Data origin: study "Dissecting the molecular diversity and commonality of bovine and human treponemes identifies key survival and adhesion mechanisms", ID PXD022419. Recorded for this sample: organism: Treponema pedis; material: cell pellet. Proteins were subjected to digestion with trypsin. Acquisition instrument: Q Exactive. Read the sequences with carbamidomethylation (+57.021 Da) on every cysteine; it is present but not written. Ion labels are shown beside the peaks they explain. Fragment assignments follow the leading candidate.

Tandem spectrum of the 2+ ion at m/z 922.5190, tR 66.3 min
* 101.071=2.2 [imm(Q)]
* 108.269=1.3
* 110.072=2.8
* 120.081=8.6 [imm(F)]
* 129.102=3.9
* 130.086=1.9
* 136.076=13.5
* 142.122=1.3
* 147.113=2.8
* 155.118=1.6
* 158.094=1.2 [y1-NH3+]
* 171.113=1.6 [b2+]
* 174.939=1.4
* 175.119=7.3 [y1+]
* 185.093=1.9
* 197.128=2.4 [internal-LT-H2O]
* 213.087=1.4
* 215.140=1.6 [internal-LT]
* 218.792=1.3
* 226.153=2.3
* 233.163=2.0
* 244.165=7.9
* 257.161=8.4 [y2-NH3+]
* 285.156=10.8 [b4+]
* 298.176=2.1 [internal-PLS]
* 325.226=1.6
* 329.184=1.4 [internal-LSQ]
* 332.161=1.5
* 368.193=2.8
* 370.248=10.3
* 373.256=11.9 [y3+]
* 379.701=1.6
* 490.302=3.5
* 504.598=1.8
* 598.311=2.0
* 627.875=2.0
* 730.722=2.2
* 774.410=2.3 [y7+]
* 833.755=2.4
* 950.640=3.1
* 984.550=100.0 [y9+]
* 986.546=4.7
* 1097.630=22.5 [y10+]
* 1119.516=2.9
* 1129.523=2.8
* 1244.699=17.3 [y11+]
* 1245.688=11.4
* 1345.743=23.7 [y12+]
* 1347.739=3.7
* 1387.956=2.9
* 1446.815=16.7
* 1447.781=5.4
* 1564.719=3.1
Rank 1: LGGGLTTFLPLSQADVVR (confidence 99%)
PTMs: none; Molecular formula: C83H138N22O25; Mass error: +1.7 ppm; Cleavages seen: 9 of 17; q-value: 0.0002; Order not shown by the fragments: L1-G2, L5-T6, P10-L11, S12-D15